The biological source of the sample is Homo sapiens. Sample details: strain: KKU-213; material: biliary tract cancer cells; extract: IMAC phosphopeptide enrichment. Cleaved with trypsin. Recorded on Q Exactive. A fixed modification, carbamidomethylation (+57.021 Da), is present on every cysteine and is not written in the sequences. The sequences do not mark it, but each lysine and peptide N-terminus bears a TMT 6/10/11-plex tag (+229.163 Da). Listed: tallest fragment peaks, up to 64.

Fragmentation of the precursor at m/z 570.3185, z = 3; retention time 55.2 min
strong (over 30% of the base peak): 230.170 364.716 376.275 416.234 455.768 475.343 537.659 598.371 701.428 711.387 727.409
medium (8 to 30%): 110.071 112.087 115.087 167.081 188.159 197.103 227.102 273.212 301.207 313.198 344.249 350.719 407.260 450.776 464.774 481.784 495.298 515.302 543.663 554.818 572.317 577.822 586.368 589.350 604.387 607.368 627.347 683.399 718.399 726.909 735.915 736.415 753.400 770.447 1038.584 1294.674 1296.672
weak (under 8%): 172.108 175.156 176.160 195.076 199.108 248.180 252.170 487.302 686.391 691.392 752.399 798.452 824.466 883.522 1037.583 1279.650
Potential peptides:
* ADVGRLS(+79.97)PEVK	99%
Modified residues: phosphorylation on S7 | Chemical formula: C66[13C]8H128N17[15N]2O24P | Theoretical neutral mass: 1707.9326 Da | Backbone bonds with an ion: 7 of 10 | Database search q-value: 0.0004 | Source protein: Tuberin (TSC2, P49815) | Residues: 1405-1415 | Organism: Homo sapiens | Precursor neutral mass: 1707.934 Da | Order not shown by the fragments: G4-R5, L6-P8
Peaks accounted for: {"376.275": "y1", "475.343": "y2", "604.387": "y3", "301.207": "b1", "416.234": "b2", "515.302": "b3", "364.716": "b5^2", "598.371": "y9-H3PO4^2", "455.768": "b7-H3PO4^2", "273.212": "a1", "487.302": "a3", "537.659": "precursor-H3PO4^3", "199.108": "internal PE-CO", "227.102": "internal PE", "313.198": "internal VGR", "112.087": "immonium R-NH3", "230.170": "whole tag"}